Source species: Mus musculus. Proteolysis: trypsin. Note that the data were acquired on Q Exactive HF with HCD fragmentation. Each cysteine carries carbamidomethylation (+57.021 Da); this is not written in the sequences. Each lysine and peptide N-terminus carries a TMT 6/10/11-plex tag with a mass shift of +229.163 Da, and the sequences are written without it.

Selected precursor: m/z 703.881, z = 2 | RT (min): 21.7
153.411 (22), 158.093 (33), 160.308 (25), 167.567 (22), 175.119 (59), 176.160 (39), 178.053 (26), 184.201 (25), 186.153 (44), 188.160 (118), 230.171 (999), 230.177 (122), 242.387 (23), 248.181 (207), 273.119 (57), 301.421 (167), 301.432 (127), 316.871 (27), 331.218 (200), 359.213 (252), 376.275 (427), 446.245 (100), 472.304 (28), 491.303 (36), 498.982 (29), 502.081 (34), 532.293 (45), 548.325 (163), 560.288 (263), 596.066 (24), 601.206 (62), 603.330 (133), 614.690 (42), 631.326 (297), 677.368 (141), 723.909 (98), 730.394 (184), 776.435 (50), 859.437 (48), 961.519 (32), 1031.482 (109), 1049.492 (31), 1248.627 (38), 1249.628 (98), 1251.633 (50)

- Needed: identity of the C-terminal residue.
  K (lysine).

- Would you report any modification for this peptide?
  None to report.

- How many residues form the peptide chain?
  Peptide length = 9 residues.

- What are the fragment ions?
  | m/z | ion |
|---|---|
| 376.275 | y1 +K |
| 491.303 | y2 +D |
| 548.325 | y3 +G |
| 677.368 | y4 +E |
| 776.435 | y5 +V |
| 961.519 | y7 +NA |
| 359.213 | b1 +E |
| 446.245 | b2 +S |
| 560.288 | b3 +N |
| 631.326 | b4 +A |
| 730.394 | b5 +V |
| 859.437 | b6 +E |
| 1031.482 | b8 +GD |
| 331.218 | a1 |
| 532.293 | a3 |
| 603.330 | a4 |
| 273.119 | SNA internal |
| 230.171 | intact tag |

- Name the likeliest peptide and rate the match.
  #1 ESNAVEGDK, 0.99

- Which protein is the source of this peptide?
  Voltage-dependent N-type calcium channel subunit alpha-1B (Cacna1b, O55017), residues 996 to 1004.

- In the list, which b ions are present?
  b1, b2, b3, b4, b5, b6 and b8.